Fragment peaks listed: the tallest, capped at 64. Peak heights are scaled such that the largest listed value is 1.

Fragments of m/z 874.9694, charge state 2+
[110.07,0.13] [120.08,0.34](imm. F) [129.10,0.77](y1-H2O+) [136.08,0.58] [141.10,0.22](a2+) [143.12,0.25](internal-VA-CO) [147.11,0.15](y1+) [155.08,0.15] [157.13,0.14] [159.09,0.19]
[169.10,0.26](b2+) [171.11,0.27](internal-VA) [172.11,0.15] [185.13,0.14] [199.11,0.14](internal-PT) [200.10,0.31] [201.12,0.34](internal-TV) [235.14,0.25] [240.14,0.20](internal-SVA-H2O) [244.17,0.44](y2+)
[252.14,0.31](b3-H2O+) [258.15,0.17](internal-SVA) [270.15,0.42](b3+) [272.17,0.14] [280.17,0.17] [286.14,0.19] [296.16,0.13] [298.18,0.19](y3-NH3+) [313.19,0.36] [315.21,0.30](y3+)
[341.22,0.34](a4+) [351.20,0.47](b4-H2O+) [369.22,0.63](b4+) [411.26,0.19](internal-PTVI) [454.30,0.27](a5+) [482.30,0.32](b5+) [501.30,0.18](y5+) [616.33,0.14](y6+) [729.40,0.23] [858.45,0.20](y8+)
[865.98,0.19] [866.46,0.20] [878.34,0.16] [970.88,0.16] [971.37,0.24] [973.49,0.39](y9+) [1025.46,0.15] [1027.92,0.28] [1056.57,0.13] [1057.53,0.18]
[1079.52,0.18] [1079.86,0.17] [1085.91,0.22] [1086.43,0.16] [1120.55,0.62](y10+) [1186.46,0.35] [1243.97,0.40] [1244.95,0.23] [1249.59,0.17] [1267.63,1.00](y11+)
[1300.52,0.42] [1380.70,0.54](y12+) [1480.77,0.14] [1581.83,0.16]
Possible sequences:
1. APTVIFFDEIDSVAPK - 0.90
Molecular formula: C82H125N17O25 | Precursor mass error: +12.0 ppm | Matched intensity: 57% | Protein match: CDC48 cell division cycle protein family member (MMP0176, Q6M0U2) | Position in protein: 600-615 | Organism: Methanococcus maripaludis | Measured neutral mass: 1747.924 Da | Termini: one end was not made by the enzyme

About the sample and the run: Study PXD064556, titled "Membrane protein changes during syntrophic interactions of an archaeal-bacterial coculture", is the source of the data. Species in the dataset: Nitratidesulfovibrio vulgaris str. Hildenborough and Methanococcus maripaludis S2. Conditions of this sample: treatment: monoculture; material: whole cells; medium: CCMA medium, anaerobic, 37 °C; time: stationary phase. Protein cleavage by trypsin. Note that the data were acquired on Orbitrap Exploris 480 with HCD fragmentation.